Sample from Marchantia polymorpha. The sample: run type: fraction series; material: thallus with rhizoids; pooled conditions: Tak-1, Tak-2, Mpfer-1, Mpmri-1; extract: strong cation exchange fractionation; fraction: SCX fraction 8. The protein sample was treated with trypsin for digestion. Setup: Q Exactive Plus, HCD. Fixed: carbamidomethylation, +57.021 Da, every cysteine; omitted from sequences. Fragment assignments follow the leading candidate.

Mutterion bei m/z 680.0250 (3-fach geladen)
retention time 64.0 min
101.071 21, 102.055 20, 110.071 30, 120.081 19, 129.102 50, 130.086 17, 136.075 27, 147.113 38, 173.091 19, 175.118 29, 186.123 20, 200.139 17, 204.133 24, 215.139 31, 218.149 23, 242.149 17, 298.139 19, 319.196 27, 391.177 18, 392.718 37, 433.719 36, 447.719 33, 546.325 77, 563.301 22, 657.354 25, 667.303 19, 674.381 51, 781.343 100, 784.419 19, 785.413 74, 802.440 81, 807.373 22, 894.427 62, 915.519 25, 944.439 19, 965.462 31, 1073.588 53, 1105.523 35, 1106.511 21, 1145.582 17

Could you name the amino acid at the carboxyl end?
The residue is lysine (K).

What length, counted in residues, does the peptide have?
Peptide length = 20 residues.

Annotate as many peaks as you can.
781.343 → b7
802.440 → y8
546.325 → y6
785.413 → y8-NH3
894.427 → b8
1073.588 → y11
674.381 → y7
129.102 → y1-H2O
147.113 → y1
392.718 → y8-H2O++
1105.523 → b11-H2O
447.719 → b8++
215.139 → a2
965.462 → b9
110.071 → Imm-H
319.196 → y3
657.354 → y7-NH3
915.519 → y9
218.149 → y2
101.071 → Imm-Q
1106.511 → b11-NH3
102.055 → Imm-E
173.091 → int. TA
667.303 → b6
391.177 → b7++
242.149 → int. IQ
200.139 → y2-H2O
130.086 → y1-NH3

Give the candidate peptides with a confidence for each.
LEHSAENLAGTIQQGGLTAK (very strong)

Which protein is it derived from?
DUF7798 domain-containing protein (AXG93_2651s1210, A0A176WKM9), residues 169 to 188.